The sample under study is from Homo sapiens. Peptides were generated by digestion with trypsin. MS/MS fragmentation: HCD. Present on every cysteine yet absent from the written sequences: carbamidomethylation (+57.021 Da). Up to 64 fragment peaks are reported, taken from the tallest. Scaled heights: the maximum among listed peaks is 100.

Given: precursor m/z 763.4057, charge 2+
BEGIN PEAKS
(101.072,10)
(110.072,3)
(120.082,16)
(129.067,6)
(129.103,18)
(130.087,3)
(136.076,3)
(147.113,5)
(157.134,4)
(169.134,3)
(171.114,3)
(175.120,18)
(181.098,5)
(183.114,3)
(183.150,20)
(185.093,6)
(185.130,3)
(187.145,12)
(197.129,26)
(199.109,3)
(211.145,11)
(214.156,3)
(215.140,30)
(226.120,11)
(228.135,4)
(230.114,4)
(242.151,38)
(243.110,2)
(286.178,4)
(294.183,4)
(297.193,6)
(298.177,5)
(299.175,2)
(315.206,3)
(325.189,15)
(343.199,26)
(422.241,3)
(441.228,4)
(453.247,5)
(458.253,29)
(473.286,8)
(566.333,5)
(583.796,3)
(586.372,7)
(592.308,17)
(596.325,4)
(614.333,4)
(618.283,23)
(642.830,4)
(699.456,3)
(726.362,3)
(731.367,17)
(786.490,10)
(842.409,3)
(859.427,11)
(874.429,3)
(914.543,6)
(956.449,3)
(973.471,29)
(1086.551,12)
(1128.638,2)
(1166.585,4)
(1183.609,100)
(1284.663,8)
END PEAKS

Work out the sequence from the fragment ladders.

With a charge of 2+, the precursor at m/z 763.4057 amounts to 1524.797 Da as a neutral molecule.

y ladder, read from the C-terminal end, beginning with water plus a proton (19.018):
y1 175.120: +156.102 = R
y3 458.253: +283.133 = perhaps P + W (order unknown)
y4 618.283: +160.030 = C(+57.02)
y5 731.367: +113.084 = L/I
y6 859.427: +128.060 = Q
y7 973.471: +114.044 = N
y8 1086.551: +113.080 = L/I
y9 1183.609: +97.058 = P
y10 1284.663: +101.054 = T
Subtracting the last y ion from MH+: 241.14 = perhaps L/I + Q (order unknown)

Reading from the N-terminal end, the b series starts at a proton (1.007):
b? 129.067: +128.060 = perhaps Q, or A + G (order unknown)
b? 242.151: +113.084 = L/I
b? 343.199: +101.048 = T

So far the sequence reads (128.060 Da)LTPLNQLC(283.133 Da)R, with masses in place of the unread parts. L stands for leucine or isoleucine, which have the same mass.

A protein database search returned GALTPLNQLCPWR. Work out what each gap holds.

The gap of 128.060 is GA, calculated 128.059.
The gap of 283.133 is PW, calculated 283.132.
Calculated mass 1524.787 Da; observed 1524.797 Da.

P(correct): 0.90
Annotation: 101.072 a2, 129.067 b2, 157.134 int(AL-CO), 171.114 int(TP-CO), 175.120 y1, 181.098 int(TP-H2O), 183.150 int(PL-CO), 185.130 int(AL), 187.145 int(LT-CO), 197.129 int(LT-H2O), 199.109 int(TP), 211.145 int(PL), 214.156 a3, 215.140 int(LT), 228.135 int(LN), 242.151 b3, 243.110 int(NQ), 286.178 int(ALT), 315.206 a4, 325.189 b4-H2O, 343.199 b4, 422.241 b5-H2O, 441.228 y3-NH3, 453.247 int(PLNQ), 458.253 y3, 566.333 int(PLNQL), 583.796 y9-NH3++, 592.308 y9++, 618.283 y4, 642.830 y10++, 726.362 int(PLNQLC), 731.367 y5, 859.427 y6, 956.449 y7-NH3, 973.471 y7, 1086.551 y8, 1166.585 y9-NH3, 1183.609 y9, 1284.663 y10